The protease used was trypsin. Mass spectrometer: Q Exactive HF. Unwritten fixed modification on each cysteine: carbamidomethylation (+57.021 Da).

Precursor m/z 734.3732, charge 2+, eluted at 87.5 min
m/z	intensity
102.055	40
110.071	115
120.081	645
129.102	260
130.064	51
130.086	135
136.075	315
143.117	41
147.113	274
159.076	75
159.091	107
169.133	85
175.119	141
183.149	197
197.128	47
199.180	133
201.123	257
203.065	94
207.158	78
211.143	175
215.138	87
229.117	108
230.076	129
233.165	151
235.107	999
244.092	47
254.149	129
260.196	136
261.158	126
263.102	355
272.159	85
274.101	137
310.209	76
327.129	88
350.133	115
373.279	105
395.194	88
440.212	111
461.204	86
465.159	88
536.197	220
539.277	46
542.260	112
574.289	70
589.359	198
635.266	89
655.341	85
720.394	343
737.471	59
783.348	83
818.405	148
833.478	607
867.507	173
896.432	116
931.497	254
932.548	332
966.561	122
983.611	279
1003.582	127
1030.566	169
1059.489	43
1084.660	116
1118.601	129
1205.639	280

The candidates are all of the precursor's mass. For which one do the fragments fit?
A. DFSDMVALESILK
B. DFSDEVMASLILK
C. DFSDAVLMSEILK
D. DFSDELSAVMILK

Choice C, DFSDAVLMSEILK. b and y ions matched in the spectrum: 10 for A, 9 for B, 15 for C and 9 for D.

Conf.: confident, 99%
Labelled peaks: y1 +K 147.113, y2 +L 260.196, y3 +I 373.279, y5 +SE 589.359, y6 +M 720.394, y7 +L 833.478, y8 +V 932.548, y9 +A 1003.582, y10 +D 1118.601, y11 +S 1205.639, b2 +DF 263.102, b3 +S 350.133, b4 +D 465.159, b5 +A 536.197, b6 +V 635.266, y1-H2O 129.102, y1-NH3 130.086, a2 235.107, int. SD 203.065, int. SDA 274.101, int. LMSE 461.204, Imm-E 102.055, Imm-F 120.081